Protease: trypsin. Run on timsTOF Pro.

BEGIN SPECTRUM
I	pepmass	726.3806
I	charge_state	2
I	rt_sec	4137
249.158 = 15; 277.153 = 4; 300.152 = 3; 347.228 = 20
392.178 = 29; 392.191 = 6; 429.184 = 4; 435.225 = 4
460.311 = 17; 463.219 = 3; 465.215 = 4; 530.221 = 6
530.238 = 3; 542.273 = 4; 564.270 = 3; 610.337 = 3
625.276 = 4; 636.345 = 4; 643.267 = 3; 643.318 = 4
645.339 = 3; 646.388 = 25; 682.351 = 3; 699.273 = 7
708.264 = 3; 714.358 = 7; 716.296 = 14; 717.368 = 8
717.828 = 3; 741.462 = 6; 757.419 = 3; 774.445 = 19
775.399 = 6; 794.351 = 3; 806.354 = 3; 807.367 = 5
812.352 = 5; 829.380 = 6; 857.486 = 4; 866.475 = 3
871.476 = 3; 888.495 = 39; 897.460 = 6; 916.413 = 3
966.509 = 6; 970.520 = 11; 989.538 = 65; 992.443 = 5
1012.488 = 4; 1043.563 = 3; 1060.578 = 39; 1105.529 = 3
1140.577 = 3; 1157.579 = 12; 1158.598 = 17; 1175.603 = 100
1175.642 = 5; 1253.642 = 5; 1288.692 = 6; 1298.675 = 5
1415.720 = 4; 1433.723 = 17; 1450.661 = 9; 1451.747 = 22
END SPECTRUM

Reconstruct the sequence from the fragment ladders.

A precursor at m/z 726.3806 with charge 2+ means a neutral mass of 1450.747 Da.

y series read C-terminus first; origin at water plus a proton (19.018):
y? 347.228: +328.210 = a stretch of undetermined residues
y? 460.311: +113.083 = L/I
y? 646.388: +186.077 = W
y? 774.445: +128.057 = Q
y? 888.495: +114.050 = N
y? 989.538: +101.043 = T
y? 1060.578: +71.040 = A
y? 1175.603: +115.025 = D
y? 1288.692: +113.089 = L/I
From the last y ion to the intact peptide (MH+): 163.06 = Y

b fragments, read from the N-terminus, starting with one proton (1.007):
b2 277.153: +276.146 = a gap that may be L/I + Y (this step gives no order)
b3 392.178: +115.025 = D
b4 463.219: +71.041 = A
b5 564.270: +101.051 = T
b7 806.354: +242.084 = a gap that may be N + Q (this step gives no order)
b8 992.443: +186.089 = W
b9 1105.529: +113.086 = L/I
Mass difference, last b ion to MH+ minus H2O: 328.21 = a stretch of undetermined residues

These singly charged ions give only part of the sequence: YLDATNQWL[328.210]. Any L could be I.

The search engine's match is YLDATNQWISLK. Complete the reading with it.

328.210: SLK, 328.211 by calculation
Total: 1450.746 Da calculated, 1450.747 Da from the precursor.

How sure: confident, 99%
Marked peaks:
347.228  y3
460.311  y4
646.388  y5
774.445  y6
888.495  y7
989.538  y8
1060.578  y9
1175.603  y10
1288.692  y11
277.153  b2
392.178  b3
463.219  b4
564.270  b5
806.354  b7
992.443  b8
1105.529  b9
757.419  y6-NH3
871.476  y7-NH3
1043.563  y9-NH3
1157.579  y10-H2O
1158.598  y10-NH3
636.345  y11-NH3 2+
249.158  a2
435.225  a4
717.368  parent-H2O 2+
1451.747  parent
300.152  internal-LDA
429.184  internal-NQW
542.273  internal-NQWI